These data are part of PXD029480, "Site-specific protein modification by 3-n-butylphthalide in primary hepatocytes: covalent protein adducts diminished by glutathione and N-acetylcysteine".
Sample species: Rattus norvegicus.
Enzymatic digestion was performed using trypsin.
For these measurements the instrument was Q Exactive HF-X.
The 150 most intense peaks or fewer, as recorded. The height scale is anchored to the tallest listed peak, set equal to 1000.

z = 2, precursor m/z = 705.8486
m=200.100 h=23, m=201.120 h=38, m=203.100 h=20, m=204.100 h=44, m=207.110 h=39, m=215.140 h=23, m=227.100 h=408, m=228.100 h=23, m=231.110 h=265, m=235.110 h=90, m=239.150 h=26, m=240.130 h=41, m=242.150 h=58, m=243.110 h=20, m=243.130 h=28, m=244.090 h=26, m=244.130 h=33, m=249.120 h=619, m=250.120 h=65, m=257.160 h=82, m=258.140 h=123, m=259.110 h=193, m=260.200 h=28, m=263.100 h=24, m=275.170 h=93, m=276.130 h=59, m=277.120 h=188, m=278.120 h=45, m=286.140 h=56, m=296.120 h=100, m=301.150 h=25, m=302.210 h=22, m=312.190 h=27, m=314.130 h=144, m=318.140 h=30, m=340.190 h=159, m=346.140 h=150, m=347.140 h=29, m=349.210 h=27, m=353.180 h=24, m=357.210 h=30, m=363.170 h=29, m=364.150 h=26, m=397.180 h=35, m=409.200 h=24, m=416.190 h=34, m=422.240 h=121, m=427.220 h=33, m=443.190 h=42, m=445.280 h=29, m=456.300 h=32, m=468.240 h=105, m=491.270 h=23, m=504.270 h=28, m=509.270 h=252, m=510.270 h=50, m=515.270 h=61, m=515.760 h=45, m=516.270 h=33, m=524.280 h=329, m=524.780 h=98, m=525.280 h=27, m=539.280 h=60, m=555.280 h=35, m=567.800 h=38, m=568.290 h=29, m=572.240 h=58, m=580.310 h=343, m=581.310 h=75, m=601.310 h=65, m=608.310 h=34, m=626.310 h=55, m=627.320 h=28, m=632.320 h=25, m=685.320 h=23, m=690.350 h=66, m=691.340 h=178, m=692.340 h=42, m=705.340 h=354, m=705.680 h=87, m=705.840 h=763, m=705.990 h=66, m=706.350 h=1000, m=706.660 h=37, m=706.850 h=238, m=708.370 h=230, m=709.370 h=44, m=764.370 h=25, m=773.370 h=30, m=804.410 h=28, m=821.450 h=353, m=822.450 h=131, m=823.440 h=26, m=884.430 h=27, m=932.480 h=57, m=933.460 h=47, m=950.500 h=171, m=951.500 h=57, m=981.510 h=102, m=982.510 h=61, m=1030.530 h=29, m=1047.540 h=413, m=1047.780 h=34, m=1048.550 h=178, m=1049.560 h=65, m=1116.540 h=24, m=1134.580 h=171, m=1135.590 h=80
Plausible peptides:
- EFSPELQASFQK (confidence 99%)
Formula: C64H95N15O21
Calculated mass: 1409.6827 Da
Backbone bonds with an ion: 9 of 11
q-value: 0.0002
Source protein: Hemoglobin fetal subunit beta (P02081)
Protein positions: 120-131
Taxon: Bos taurus
Order not fixed by the main ion series: E1-F2, Q11-K12
Annotated peaks:
* 235.110 = internal FS
* 242.150 = internal LQ
* 249.120 = a2
* 257.160 = y2-H2O
* 258.140 = y2-NH3
* 259.110 = b2-H2O
* 275.170 = y2
* 277.120 = b2
* 340.190 = internal PEL
* 346.140 = b3-H2O
* 347.140 = b3-H2O M+1
* 364.150 = b3
* 422.240 = y3
* 427.220 = internal SPEL
* 443.190 = b4-H2O
* 491.270 = y4-H2O
* 509.270 = y4
* 510.270 = y4 M+1
* 515.270 = y9-H2O(2+)
* 515.760 = y9-NH3(2+)
* 524.280 = y9(2+)
* 524.780 = y9(2+) M+1
* 525.280 = y9(2+) M+2
* 539.280 = internal PELQA
* 567.800 = y10(2+)
* 572.240 = b5-H2O
* 580.310 = y5
* 581.310 = y5 M+1
* 632.320 = y11-H2O(2+)
* 685.320 = b6-H2O
* 690.350 = y6-H2O
* 691.340 = y6-NH3
* 692.340 = y6-NH3 M+1
* 708.370 = y6
* 709.370 = y6 M+1
* 804.410 = y7-NH3
* 821.450 = y7
* 822.450 = y7 M+1
* 884.430 = b8-H2O
* 932.480 = y8-H2O
* 933.460 = y8-NH3
* 950.500 = y8
* 951.500 = y8 M+1
* 1030.530 = y9-NH3
* 1047.540 = y9
* 1048.550 = y9 M+1
* 1049.560 = y9 M+2
* 1134.580 = y10
* 1135.590 = y10 M+1